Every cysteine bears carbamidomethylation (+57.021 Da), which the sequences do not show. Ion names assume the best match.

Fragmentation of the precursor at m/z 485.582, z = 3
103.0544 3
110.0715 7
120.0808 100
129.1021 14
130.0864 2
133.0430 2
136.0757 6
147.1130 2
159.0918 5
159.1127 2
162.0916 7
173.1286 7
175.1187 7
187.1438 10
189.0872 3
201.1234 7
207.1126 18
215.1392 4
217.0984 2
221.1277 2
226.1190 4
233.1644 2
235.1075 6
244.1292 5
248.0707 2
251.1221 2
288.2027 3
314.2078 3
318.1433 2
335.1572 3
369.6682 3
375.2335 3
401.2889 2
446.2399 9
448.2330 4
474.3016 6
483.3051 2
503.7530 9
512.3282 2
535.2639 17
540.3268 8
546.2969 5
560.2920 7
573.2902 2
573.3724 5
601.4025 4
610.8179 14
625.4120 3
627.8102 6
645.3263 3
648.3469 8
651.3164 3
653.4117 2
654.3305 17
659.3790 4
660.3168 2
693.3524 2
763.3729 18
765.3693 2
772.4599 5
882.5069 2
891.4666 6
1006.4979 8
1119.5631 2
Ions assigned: y1 +R = 175.1187, y2 +L = 288.2027, y3 +C = 448.2330, y4 +S = 535.2639, y5 +I = 648.3469, y6 +D = 763.3729, y7 +K = 891.4666, y7++ = 446.2399, y8 +D = 1006.4979, y8++ = 503.7530, y9++ +L = 560.2920, y10++ +T = 610.8179, y11++ +S = 654.3305, b2 +FS = 235.1075, y11-H2O++ = 645.3263, b2-H2O = 217.0984, b3-H2O = 318.1433, a2 = 207.1126, int(IS-CO) = 173.1286, int(TL-CO) = 187.1438, int(ST) = 189.0872, int(IS) = 201.1234, int(TL) = 215.1392, int(DK) = 244.1292, int(SC) = 248.0707, imm(F) = 120.0808, imm(C(cam)) = 133.0430
Leading candidate: FSTLDKDISCLR, confident
PTMs: only the fixed ones
Calculated mass: 1453.7235 Da
Intensity explained: 68%
Cleavages seen: 11 of 11
Protein match: Globoside alpha-1,3-N-acetylgalactosaminyltransferase 1 (GBGT1, Q8N5D6)
Protein positions: 335-346
Taxon: Homo sapiens
Residues whose order the peaks leave open: none

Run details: The sample derives from Homo sapiens. Measured on Q Exactive.